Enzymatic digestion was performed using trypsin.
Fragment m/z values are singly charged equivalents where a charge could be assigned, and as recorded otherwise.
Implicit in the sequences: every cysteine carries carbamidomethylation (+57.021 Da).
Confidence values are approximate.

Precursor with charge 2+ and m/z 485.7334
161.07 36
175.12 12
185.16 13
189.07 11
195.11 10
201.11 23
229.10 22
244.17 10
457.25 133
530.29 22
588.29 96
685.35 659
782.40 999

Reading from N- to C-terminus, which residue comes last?
Arginine [R].

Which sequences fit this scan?
GMPPMGPAGR (99%)

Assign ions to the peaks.
175.12 y1; 457.25 y5; 588.29 y6; 685.35 y7; 782.40 y8; 189.07 b2; 161.07 a2; 195.11 int(PP); 201.11 int(MP-CO); 229.10 int(MP)

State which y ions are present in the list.
y1, y5, y6, y7 and y8.

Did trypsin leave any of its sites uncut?
It has none.

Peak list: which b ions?
b2.

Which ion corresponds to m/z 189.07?
The peak at m/z 189.07 is b2: the first 2 residues (GM), charge 1+.